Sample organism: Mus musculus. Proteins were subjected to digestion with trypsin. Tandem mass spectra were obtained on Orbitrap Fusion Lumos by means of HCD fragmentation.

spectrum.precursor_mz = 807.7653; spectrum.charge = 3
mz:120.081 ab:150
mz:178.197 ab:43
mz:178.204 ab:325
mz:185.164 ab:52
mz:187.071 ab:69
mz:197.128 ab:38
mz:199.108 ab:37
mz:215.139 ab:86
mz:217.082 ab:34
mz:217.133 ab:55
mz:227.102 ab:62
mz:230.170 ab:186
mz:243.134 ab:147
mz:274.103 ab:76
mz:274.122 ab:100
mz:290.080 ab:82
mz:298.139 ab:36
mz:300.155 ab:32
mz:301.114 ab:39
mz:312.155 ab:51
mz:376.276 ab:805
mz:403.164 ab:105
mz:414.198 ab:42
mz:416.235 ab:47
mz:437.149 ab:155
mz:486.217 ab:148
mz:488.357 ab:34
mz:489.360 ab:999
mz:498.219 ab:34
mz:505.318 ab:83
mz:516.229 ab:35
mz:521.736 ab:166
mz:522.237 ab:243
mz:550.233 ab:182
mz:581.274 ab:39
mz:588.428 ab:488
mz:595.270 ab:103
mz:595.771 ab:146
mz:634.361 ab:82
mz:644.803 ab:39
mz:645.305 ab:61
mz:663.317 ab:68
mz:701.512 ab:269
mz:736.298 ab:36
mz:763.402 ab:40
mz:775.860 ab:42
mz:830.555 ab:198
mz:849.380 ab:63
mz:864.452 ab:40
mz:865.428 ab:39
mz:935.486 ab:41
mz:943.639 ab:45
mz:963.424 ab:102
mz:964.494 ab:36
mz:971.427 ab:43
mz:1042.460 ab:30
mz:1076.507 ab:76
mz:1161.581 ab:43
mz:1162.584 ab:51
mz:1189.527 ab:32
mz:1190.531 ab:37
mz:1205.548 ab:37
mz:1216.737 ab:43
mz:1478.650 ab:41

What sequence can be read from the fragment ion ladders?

The precursor ion at m/z 807.7653 carries charge 3+, so its neutral mass is 2420.274 Da.

y series, C-terminal end first, starting from the mass of water plus a proton (19.018):
y1 376.276: +357.258 = K(+229.16)
y2 489.360: +113.084 = L/I
y3 588.428: +99.068 = V
y4 701.512: +113.084 = L/I
y5 830.555: +129.043 = E
y6 943.639: +113.084 = L/I
y? 1216.737: +273.098 = a gap consistent with C(+57.02) + L/I, or S + W
Final y -> MH+: 1204.54 = a stretch of undetermined residues

Starting from a proton (1.007), the b series reads from the N-terminus:
b2 274.122: +273.115 = a gap consistent with C(+57.02) + L/I, or S + W
b3 403.164: +129.042 = E
b4 550.233: +147.069 = F
b5 663.317: +113.084 = L/I
b? 849.380: +186.063 = a gap consistent with W, or A + D, or E + G
b? 963.424: +114.044 = N
b? 1076.507: +113.083 = L/I
b? 1205.548: +129.041 = E
b? 1478.650: +273.102 = a gap consistent with C(+57.02) + L/I, or S + W

Combined: [gap 273.115]EFL[gap 186.063]NLE[gap 273.102]LELVLK[TMT6plex]. These steps give only the mass of each gap. I and L are not distinguished.

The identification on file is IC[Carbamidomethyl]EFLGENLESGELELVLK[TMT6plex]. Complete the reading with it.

273.115 Da is IC[Carbamidomethyl], whose residues add up to 273.115.
186.063 Da is GE, whose residues add up to 186.064.
273.102 Da is SGE, whose residues add up to 273.096.
Whole peptide: calculated 2420.271 Da, measured 2420.274.

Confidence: 99%
Matched peaks: y1 at 376.276; y2 at 489.360; y3 at 588.428; y4 at 701.512; y5 at 830.555; y6 at 943.639; y9 at 1216.737; b2 at 274.122; b3 at 403.164; b4 at 550.233; b5 at 663.317; b7 at 849.380; b8 at 963.424; b9 at 1076.507; b10 at 1205.548; b13 at 1478.650; b5-H2O at 645.305; a4 at 522.237; int GE at 187.071; int LE-CO at 215.139; int ES at 217.082; int LE at 243.134; int ESG at 274.103; int C[Carbamidomethyl]E at 290.080; int LGE at 300.155; int GEN at 301.114; int LGEN at 414.198; int C[Carbamidomethyl]EF at 437.149; int ENLE at 486.217; immonium F at 120.081; whole tag at 230.170